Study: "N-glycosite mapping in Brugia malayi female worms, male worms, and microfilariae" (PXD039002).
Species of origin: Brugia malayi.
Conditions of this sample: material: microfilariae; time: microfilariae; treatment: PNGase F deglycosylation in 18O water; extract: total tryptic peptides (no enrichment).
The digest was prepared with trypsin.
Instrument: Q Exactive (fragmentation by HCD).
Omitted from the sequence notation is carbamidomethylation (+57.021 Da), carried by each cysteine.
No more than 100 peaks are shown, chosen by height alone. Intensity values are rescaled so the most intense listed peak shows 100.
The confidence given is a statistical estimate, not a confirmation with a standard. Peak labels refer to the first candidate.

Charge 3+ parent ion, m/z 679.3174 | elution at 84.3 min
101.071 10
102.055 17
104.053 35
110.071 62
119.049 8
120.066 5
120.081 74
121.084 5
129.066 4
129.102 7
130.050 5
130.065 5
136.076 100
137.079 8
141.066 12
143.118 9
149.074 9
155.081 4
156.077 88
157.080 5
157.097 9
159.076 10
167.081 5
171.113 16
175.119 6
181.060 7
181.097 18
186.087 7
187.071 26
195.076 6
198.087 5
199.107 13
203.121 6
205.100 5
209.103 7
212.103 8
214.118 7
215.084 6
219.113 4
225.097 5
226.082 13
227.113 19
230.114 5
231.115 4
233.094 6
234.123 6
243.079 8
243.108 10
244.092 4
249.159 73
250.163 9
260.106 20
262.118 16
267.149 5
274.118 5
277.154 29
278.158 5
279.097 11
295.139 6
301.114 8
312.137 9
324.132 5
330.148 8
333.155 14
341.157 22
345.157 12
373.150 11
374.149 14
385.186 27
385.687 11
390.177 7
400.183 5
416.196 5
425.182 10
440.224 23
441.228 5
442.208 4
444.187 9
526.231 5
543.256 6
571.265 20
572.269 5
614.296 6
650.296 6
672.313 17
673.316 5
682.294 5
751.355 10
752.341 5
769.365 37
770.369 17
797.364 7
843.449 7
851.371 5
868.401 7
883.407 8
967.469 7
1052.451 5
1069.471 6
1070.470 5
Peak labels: 156.077 y1, 227.113 y2, 341.157 y3, 440.224 y4, 571.265 y5, 672.313 y6, 769.365 y7, 385.186 y7^2, 883.407 y8, 442.208 y8^2, 1069.471 y10, 277.154 b2, 650.296 b5, 797.364 b6, 868.401 b7, 967.469 b8, 209.103 y2-18, 324.132 y3-17, 212.103 y4-17^2, 751.355 y7-18, 752.341 y7-17, 1052.451 y10-17, 526.231 y10-18^2, 851.371 b7-17, 249.159 a2, 129.102 int. VG-28, 143.118 int. AV-28, 157.097 int. VG, 159.076 int. GE-28, 171.113 int. AV, 181.097 int. PT-18, 186.087 int. NA, 187.071 int. GE, 199.107 int. PT, 203.121 int. MV-28, 205.100 int. TM-28, 214.118 int. VN, 215.084 int. TM-18, 219.113 int. FA, 226.082 int. EN-18, 231.115 int. MV, 233.094 int. TM, 234.123 int. NF-28, 243.108 int. QN, 244.092 int. EN, 260.106 int. MQ, 262.118 int. NF, 301.114 int. GEN, 312.137 int. PTM-18, 330.148 int. PTM, 333.155 int. NFA, 345.157 int. MVN, 374.149 int. MQN, 390.177 int. QNF, 400.183 int. VGEN, 416.196 int. MVNA, 444.187 int. NPTM, 543.256 int. PTMVN, 614.296 int. PTMVNA, 101.071 immonium Q, 102.055 immonium E, 104.053 immonium M, 110.071 immonium H, 120.081 immonium F, 136.076 immonium Y, 121.084 immonium F M+1, 137.079 immonium Y M+1, 157.080 y1 M+1, 250.163 a2 M+1, 278.158 b2 M+1, 385.687 y7^2 M+1, 441.228 y4 M+1, 572.269 y5 M+1, 673.316 y6 M+1, 770.369 y7 M+1, 1070.470 y10 M+1
Best hit: YIMQNFAVGENPTMVNAH
Chance of being right: 0.99
Chemical formula: C89H134N24O27S2
Neutral mass: 2034.930 Da